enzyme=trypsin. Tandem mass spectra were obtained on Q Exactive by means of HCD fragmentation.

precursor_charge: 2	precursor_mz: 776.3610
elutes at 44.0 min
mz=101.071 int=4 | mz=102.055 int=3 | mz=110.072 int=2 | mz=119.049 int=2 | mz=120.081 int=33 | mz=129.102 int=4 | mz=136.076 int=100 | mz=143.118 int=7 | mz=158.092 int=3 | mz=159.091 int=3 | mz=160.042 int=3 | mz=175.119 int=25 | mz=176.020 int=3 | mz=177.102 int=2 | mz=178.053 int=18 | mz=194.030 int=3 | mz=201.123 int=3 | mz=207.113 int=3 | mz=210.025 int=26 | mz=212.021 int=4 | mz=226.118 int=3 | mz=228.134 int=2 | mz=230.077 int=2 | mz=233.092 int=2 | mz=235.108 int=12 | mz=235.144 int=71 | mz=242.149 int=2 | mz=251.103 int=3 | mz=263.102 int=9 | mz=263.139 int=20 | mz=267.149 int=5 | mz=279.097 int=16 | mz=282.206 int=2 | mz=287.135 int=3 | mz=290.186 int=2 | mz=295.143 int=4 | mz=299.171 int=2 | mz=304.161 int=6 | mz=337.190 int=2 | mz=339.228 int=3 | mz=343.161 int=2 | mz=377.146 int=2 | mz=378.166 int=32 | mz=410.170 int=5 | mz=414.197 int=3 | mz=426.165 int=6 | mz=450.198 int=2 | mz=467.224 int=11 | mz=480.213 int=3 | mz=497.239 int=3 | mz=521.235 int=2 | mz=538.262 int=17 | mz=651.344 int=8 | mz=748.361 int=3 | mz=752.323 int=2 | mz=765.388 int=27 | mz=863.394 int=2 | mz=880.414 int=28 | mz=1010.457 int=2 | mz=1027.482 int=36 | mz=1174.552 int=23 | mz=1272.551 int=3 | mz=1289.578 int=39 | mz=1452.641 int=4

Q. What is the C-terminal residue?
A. Arginine, R.

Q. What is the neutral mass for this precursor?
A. 1550.707 Da = 2 × (m/z − 1.00728).

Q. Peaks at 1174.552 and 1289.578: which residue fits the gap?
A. The difference is 115.026, which corresponds to aspartate (D), residue mass 115.027.

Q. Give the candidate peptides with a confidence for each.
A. VYDFFDNLAYER (confidence 0.99)

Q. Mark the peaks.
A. 102.055 -> immonium E; 120.081 -> immonium F; 136.076 -> immonium Y; 158.092 -> y1-NH3; 175.119 -> y1; 207.113 -> int(AY-CO); 228.134 -> int(NL); 230.077 -> int(DN); 235.108 -> int(AY); 235.144 -> a2; 251.103 -> int(YD-CO); 263.102 -> int(DF); 263.139 -> b2; 267.149 -> int(FF-CO); 279.097 -> int(YD); 287.135 -> y2-NH3; 295.143 -> int(FF); 299.171 -> int(NLA); 304.161 -> y2; 343.161 -> int(DNL); 377.146 -> int(FDN); 378.166 -> b3; 410.170 -> int(DFF); 414.197 -> int(DNLA); 426.165 -> int(YDF); 450.198 -> y3-NH3; 467.224 -> y3; 521.235 -> y4-NH3; 538.262 -> y4; 651.344 -> y5; 748.361 -> y6-NH3; 765.388 -> y6; 863.394 -> y7-NH3; 880.414 -> y7; 1010.457 -> y8-NH3; 1027.482 -> y8; 1174.552 -> y9; 1272.551 -> y10-NH3; 1289.578 -> y10; 1452.641 -> y11

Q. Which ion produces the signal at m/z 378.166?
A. The ion observed at m/z 378.166 is b3. It represents the first 3 residues (VYD), charge 1+.

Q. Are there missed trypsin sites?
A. No.

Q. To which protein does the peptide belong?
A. Vitellogenin domain-containing protein (BOX15_Mlig024341g3, A0A267GF58), residues 3322 to 3333 (other genes whose proteins hold it: 4).

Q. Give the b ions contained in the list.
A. b2 and b3.